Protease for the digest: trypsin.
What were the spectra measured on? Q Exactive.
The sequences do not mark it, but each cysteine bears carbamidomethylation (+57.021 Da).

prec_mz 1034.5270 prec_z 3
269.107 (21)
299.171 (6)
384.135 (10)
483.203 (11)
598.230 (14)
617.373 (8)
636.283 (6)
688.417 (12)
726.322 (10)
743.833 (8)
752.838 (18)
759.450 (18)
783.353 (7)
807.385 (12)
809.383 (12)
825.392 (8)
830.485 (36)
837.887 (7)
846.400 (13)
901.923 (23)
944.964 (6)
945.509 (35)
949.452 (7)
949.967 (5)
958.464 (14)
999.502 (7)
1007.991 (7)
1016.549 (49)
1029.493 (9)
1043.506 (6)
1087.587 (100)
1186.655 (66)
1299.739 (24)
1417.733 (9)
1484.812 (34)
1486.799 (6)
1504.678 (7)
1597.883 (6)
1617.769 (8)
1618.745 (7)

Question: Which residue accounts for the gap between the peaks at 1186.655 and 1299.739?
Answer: The gap equals 113.084 and corresponds to leucine or isoleucine (L/I), which has a residue mass of 113.084.

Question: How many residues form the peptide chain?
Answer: Number of residues: 30.

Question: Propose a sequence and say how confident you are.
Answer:
1) HMDVDKVGFTGSTEIGQLVAADAAASNLKR [0.99]

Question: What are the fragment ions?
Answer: b2 = 269.107, IGQ internal = 299.171, b3 = 384.135, b4 = 483.203, b5 = 598.230, y5 = 617.373, y6 = 688.417, b6 = 726.322, b14-H2O 2+ = 743.833, b14 2+ = 752.838, y7 = 759.450, b7-H2O = 807.385, b15 2+ = 809.383, b7 = 825.392, y8 = 830.485, b16 2+ = 837.887, b17 2+ = 901.923, y9 = 945.509, b18-H2O 2+ = 949.452, b18 2+ = 958.464, b19 2+ = 1007.991, y10 = 1016.549, b9 = 1029.493, b20 2+ = 1043.506, y11 = 1087.587, y12 = 1186.655, y13 = 1299.739, y15 = 1484.812, b14 = 1504.678, y16 = 1597.883, b15 = 1617.769